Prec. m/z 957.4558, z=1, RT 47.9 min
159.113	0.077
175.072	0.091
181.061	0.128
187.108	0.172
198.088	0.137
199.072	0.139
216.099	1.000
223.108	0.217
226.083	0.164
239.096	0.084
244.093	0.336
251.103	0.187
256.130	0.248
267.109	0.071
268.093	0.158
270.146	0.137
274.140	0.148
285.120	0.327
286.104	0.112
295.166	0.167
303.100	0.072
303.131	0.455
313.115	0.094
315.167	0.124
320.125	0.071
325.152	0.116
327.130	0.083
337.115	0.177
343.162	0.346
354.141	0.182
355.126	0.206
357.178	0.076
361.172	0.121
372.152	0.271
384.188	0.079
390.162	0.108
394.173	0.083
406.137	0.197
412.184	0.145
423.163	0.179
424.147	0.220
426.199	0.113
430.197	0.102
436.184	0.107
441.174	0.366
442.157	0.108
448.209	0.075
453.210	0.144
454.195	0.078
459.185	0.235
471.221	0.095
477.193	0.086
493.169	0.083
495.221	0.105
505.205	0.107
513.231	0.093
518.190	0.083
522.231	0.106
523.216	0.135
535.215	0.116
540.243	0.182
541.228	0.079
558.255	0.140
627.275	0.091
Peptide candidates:
1. SQSSSVSYL [secure, 98%]
Chemical formula: C40H64N10O17 | Monoisotopic mass: 956.4451 Da | Error: +3.6 ppm | Source protein: PHD finger protein 3 (PHF3, Q92576) | Residues: 473-481 | Precursor neutral mass: 956.449 Da | Stretches of unproven order: S1-Q2, V6-S7, Y8-L9
Peak labels:
159.113	0.077 (?)
175.072	0.091 (?)
181.061	0.128 (?)
187.108	0.172 (?)
198.088	0.137 (?)
199.072	0.139 (?)
216.099	1.000 (b2)
223.108	0.217 (?)
226.083	0.164 (?)
239.096	0.084 (?)
244.093	0.336 (?)
251.103	0.187 (?)
256.130	0.248 (int(SSV-H2O))
267.109	0.071 (?)
268.093	0.158 (?)
270.146	0.137 (?)
274.140	0.148 (int(SSV))
285.120	0.327 (?)
286.104	0.112 (?)
295.166	0.167 (y2)
303.100	0.072 (?)
303.131	0.455 (b3)
313.115	0.094 (?)
315.167	0.124 (?)
320.125	0.071 (?)
325.152	0.116 (?)
327.130	0.083 (?)
337.115	0.177 (?)
343.162	0.346 (?)
354.141	0.182 (?)
355.126	0.206 (?)
357.178	0.076 (?)
361.172	0.121 (int(SSSV))
372.152	0.271 (b4-H2O)
384.188	0.079 (?)
390.162	0.108 (b4)
394.173	0.083 (?)
406.137	0.197 (?)
412.184	0.145 (?)
423.163	0.179 (?)
424.147	0.220 (?)
426.199	0.113 (?)
430.197	0.102 (?)
436.184	0.107 (?)
441.174	0.366 (?)
442.157	0.108 (?)
448.209	0.075 (?)
453.210	0.144 (?)
454.195	0.078 (?)
459.185	0.235 (b5-H2O)
471.221	0.095 (?)
477.193	0.086 (b5)
493.169	0.083 (?)
495.221	0.105 (?)
505.205	0.107 (?)
513.231	0.093 (?)
518.190	0.083 (?)
522.231	0.106 (?)
523.216	0.135 (?)
535.215	0.116 (?)
540.243	0.182 (?)
541.228	0.079 (?)
558.255	0.140 (b6-H2O)
627.275	0.091 (?)

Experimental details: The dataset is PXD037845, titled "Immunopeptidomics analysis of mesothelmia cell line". Sample species: Homo sapiens. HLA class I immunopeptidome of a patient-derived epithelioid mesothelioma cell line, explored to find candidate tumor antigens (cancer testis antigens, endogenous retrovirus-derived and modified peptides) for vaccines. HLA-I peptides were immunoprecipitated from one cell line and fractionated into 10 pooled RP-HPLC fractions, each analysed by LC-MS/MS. No protease was used to prepare these peptides. What were the spectra measured on? Orbitrap Fusion.